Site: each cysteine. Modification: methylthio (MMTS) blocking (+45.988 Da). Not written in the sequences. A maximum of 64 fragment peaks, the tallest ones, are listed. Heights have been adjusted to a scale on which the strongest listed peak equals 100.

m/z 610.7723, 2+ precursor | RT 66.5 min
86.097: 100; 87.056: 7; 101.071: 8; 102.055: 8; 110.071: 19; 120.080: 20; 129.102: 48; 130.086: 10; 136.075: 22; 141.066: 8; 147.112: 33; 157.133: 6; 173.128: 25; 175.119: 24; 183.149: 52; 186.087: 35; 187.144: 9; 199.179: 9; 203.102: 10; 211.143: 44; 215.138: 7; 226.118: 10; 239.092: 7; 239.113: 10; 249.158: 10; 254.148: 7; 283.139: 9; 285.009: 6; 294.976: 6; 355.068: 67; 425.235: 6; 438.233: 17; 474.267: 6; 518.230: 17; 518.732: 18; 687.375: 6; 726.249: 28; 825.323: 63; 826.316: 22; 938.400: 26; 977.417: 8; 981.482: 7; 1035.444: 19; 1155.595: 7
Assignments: 147.112: y1, 726.249: y6, 825.323: y7, 938.400: y8, 1035.444: y9, 518.230: y9^2, 186.087: b2, 283.139: b3, 129.102: y1-H2O, 130.086: y1-NH3, 425.235: int PLVD, 86.097: immonium L/I, 87.056: immonium N, 518.732: y9^2+i
Peptide call: ANPLVDNCNSK (confidence 0.99)
Chemical formula: C48H81N15O18S2; Monoisotopic mass: 1219.5325 Da; Matched intensity: 47%; Bond coverage: 5 of 10; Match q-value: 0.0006; From protein: Endopolyphosphatase (PPN1, Q04119); Residues: 288-298

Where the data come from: The sample originates from Saccharomyces cerevisiae. Recorded for this sample: material: whole cell lysate, affinity pulldown eluate; medium: YPD; time: mid-exponential phase. Peptides were produced with trypsin as the protease. Measurements were performed with Q Exactive as the instrument.